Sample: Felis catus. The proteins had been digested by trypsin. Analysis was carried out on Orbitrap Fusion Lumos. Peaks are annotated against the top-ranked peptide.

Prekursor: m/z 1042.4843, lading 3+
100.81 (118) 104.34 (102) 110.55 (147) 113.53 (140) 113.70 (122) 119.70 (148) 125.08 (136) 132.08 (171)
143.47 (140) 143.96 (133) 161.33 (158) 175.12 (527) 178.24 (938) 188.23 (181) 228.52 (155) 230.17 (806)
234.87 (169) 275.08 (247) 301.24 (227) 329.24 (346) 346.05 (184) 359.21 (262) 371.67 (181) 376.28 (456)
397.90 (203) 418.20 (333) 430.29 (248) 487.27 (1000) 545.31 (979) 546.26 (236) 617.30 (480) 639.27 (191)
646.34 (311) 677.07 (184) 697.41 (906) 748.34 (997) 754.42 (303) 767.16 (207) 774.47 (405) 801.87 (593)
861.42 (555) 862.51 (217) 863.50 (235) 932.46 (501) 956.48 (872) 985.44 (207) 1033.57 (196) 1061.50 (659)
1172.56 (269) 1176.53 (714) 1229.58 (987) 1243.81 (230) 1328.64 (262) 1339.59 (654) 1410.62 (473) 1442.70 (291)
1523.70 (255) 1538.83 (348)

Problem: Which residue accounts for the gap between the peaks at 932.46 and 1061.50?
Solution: Gap 129.04: glutamate (E), residue mass 129.04.

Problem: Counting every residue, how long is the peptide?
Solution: 26 residues.

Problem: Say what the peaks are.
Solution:
ion	m/z
y1 +R	175.12
y3 +QD	418.20
y4 +Q	546.26
y5 +A	617.30
y6 +M	748.34
y7 +I	861.42
y8 +A	932.46
y9 +E	1061.50
y10 +D	1176.53
y11 +Y	1339.59
y12 +A	1410.62
y13 +L	1523.70
b2 +[+229.1629]-QE	487.27
b4 +PL	697.41
b5 +G	754.42
b7 +SD	956.48
b9 +SE	1172.56
b10 +G	1229.58
b11 +V	1328.64
b12 +N	1442.70
internal NC[+57.0215]	275.08
cleaved tag	230.17

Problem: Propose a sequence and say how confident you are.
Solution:
#1 [+229.1629]-QEPLGSDSEGVNC[+57.0215]LAYDEAIMAQQDR: 99%